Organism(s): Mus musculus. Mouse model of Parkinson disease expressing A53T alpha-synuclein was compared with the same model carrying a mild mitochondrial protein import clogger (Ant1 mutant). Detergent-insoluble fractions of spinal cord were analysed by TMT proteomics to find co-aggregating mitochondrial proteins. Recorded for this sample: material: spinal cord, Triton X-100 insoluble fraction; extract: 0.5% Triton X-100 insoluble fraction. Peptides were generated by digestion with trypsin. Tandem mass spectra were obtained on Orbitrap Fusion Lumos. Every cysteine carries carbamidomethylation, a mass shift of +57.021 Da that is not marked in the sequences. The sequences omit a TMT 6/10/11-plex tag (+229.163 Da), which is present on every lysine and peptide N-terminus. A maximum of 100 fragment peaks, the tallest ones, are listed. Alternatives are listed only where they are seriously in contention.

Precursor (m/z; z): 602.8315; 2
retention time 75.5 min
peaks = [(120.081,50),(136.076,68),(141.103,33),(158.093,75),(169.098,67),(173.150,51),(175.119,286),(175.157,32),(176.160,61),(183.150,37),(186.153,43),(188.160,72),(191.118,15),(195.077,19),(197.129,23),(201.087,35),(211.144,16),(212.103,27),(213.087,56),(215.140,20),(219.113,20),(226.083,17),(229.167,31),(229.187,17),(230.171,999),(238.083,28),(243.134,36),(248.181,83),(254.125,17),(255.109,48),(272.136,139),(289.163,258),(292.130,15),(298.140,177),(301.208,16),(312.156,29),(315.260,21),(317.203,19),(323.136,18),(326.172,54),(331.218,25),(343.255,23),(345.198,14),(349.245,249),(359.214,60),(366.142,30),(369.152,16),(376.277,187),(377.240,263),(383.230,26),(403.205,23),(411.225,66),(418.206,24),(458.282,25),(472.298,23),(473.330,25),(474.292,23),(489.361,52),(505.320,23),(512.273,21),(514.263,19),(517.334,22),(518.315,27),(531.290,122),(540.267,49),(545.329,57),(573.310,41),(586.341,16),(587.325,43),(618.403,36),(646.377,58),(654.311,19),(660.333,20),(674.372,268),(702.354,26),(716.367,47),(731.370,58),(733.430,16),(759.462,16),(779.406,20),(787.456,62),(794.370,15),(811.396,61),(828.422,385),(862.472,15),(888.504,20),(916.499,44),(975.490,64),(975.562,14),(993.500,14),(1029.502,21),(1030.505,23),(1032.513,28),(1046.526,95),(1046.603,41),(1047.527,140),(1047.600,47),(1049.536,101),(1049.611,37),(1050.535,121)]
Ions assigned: y1 +R 175.12; y2 +N 289.16; y3 +E 418.21; y4 +L 531.29; y5 +E 660.33; y6 +A 731.37; y7 +P 828.42; b1 +F 377.24; b2 +P 474.29; b3 +A 545.33; b4 +E 674.37; b5 +L 787.46; b6 +E 916.50; y1-17 158.09; y2-17 272.14; y4-17 514.26; y7-17 811.40; a1 349.25; a3 517.33; a4 646.38; a5 759.46; a6 888.50; internal-PAE 298.14; internal-PAEL 411.23; internal-PAELE 540.27; internal-PAELEN 654.31; Imm-F 120.08; intact tag 230.17
Putative peptide: FPAELENR - confident, 99%
Mods: only the fixed ones
Molecular formula: C51[13C]4H86N13[15N]O16
Precursor error: +2.8 ppm
Intensity explained: 58%
Protein's organism: Mus musculus
Measured neutral mass: 1203.648 Da
Residues the ladder does not order: none